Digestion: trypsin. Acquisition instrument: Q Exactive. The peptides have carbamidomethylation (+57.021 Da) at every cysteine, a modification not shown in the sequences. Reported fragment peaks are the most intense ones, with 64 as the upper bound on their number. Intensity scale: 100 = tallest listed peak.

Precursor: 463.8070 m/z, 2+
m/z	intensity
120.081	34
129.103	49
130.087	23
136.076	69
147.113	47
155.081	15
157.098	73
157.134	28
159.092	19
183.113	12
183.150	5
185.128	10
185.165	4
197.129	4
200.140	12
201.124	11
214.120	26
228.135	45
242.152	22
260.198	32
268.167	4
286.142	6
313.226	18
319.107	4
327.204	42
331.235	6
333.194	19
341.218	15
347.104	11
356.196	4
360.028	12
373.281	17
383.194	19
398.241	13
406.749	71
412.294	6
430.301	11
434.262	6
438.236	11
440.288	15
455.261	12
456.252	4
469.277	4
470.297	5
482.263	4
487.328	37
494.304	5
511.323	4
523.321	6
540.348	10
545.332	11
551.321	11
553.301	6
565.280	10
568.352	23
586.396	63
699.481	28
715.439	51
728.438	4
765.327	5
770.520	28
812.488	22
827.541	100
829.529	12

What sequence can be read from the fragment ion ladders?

The precursor sits at m/z 463.8070 with charge 2+, so the neutral mass is 925.599 Da.

y-ion ladder, read starting at the C-terminus, from H2O plus a proton (19.018):
y1 147.113: +128.095 = K
y2 260.198: +113.085 = L/I
y3 373.281: +113.083 = L/I
y4 487.328: +114.047 = N
y5 586.396: +99.068 = V
y6 699.481: +113.085 = L/I
y7 770.520: +71.039 = A
y8 827.541: +57.021 = G
What is left from the last y ion to MH+: 99.07 = V

b ions, from the N-terminus, starting at a proton (1.007):
b(n) 157.098: +156.091 = a mass that would fit R, or G + V
b(n) 228.135: +71.037 = A
b(n) 341.218: +113.083 = L/I
b(n) 440.288: +99.070 = V

The assignment is VGAIVNILK, and calculation gives its mass as 925.596 Da. The masses do not tell L from I, so that choice is not read from the ladders.

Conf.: 0.99
Ions assigned: [(129.103, "a2"), (130.087, "y1-NH3"), (147.113, "y1"), (157.098, "b2"), (157.134, "internal-AI-CO"), (185.128, "internal-AI"), (200.140, "a3"), (214.120, "internal-VN"), (228.135, "b3"), (242.152, "internal-GAI"), (260.198, "y2"), (313.226, "a4"), (327.204, "internal-IVN"), (341.218, "b4"), (373.281, "y3"), (398.241, "internal-AIVN"), (412.294, "a5"), (440.288, "b5"), (470.297, "y4-NH3"), (487.328, "y4"), (586.396, "y5"), (699.481, "y6"), (770.520, "y7"), (827.541, "y8")]